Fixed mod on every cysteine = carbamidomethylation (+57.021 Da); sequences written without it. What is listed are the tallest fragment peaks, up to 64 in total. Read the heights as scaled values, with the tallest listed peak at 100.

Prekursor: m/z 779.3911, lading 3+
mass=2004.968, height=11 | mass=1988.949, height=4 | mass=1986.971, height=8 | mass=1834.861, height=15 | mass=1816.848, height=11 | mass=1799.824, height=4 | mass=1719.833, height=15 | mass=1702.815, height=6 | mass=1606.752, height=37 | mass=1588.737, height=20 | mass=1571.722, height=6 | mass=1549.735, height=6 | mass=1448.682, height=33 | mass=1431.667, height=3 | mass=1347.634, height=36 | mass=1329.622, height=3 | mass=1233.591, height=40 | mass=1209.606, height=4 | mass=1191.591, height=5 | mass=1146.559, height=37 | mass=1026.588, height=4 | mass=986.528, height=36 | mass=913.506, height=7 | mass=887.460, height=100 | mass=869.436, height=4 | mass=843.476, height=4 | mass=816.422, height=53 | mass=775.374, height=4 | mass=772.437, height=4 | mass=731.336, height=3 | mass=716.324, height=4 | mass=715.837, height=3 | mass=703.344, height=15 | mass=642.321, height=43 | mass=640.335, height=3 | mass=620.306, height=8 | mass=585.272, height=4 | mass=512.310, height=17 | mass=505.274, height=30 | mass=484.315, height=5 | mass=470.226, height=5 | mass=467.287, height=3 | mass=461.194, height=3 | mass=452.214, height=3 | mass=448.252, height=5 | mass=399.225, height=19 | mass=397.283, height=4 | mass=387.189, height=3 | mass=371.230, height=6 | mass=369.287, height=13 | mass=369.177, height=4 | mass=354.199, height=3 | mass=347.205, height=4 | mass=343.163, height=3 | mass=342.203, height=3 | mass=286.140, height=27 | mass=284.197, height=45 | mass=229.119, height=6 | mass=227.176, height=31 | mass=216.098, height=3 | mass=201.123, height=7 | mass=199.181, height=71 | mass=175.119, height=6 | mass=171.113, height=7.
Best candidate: unidentified

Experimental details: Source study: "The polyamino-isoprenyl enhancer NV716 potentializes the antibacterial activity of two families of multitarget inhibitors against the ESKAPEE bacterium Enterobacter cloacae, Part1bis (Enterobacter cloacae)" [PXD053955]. Sampled organism(s): Enterobacter cloacae. Protease used: trypsin. The instrument in this experiment was Q Exactive Plus. These are deconvoluted peaks, so an ion of higher charge, the precursor included, can appear at its 1+ m/z.